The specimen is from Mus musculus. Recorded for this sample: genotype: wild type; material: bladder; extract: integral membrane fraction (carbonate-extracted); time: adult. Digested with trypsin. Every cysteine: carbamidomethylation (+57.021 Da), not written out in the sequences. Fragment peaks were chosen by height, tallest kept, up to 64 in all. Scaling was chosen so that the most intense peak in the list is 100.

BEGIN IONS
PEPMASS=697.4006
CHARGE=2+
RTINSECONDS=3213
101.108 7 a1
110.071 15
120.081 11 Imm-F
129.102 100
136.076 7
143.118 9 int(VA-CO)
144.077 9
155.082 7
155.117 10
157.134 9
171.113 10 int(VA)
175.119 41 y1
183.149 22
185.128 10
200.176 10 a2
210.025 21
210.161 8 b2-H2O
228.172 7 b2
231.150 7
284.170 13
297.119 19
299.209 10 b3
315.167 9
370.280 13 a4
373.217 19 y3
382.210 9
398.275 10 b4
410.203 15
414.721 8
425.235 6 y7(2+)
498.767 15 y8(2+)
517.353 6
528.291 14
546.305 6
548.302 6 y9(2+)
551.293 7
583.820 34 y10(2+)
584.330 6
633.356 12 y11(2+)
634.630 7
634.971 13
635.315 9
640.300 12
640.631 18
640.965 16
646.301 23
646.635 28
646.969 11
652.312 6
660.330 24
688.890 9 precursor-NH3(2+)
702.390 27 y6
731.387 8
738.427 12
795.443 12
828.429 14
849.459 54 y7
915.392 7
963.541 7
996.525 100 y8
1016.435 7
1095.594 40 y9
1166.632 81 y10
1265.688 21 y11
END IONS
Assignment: KVAVFFSNKPTR
P(correct): 99%
Mods: none
Formula: C65H104N18O16
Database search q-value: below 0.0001
Protein's organism: Mus musculus
Measured neutral mass: 1392.787 Da
Residues the ladder does not order: S7-K9, P10-T11